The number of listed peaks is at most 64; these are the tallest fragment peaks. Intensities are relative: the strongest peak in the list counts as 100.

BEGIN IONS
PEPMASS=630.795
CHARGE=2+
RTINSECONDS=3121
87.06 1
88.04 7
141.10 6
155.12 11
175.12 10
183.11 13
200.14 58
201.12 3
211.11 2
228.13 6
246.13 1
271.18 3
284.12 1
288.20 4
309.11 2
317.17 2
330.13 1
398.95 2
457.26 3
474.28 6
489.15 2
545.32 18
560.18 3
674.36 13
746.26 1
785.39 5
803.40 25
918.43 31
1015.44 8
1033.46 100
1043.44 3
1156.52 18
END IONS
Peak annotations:
mz,ion
175.12,y1
288.20,y2
474.28,y3
545.32,y4
674.36,y5
803.40,y6
918.43,y7
1033.46,y8
228.13,b2
271.18,y2-17
457.26,y3-17
785.39,y6-18
1015.44,y8-18
211.11,b2-17
87.06,a1
200.14,a2
330.13,int EEA
489.15,int DDEE
88.04,immonium D
Possible peptides:
1) NIDDEEAWIR, almost certain, 99%
PTMs: none
Formula: C54H81N15O20
Share of listed intensity explained: 82%
Bonds covered: 8 of 9
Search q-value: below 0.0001
From protein: Spectrin alpha chain (A0A5K4F8H0)
Location: 1718-1727
Organism: Schistosoma mansoni
Observed mass: 1259.575 Da

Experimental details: Organism: Schistosoma mansoni. Experimental condition: material: esophageal fragment of adult worm; time: adult, 45 days after mouse infection. Protein digestion was performed with trypsin. MS/MS acquired on Q Exactive HF.